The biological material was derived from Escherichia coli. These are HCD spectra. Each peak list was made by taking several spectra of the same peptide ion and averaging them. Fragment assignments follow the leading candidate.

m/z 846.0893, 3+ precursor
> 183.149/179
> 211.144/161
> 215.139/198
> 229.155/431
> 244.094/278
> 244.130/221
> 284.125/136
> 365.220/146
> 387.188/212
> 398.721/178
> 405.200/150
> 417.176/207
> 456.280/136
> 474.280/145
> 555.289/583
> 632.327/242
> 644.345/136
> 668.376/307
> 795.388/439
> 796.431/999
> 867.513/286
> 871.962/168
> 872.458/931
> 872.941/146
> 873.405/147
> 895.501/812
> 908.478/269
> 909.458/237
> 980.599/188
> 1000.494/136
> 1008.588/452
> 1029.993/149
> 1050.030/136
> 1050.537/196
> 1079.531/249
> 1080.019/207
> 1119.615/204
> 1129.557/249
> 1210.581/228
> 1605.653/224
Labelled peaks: 405.200 -> y3 | 632.327 -> y5 | 795.388 -> y6 | 908.478 -> y7 | 1210.581 -> y10 | 555.289 -> b5 | 668.376 -> b6 | 796.431 -> b7 | 398.721 -> b7++ | 895.501 -> b8 | 1008.588 -> b9 | 387.188 -> y3-H2O | 867.513 -> a8 | 980.599 -> a9
Putative peptide: RVSPDIQVIGTC(cam)GNMLYNIEEK
How sure: 90%
Formula: C108H178N30O36S2
Monoisotopic mass: 2535.2461 Da
Matched intensity: 48%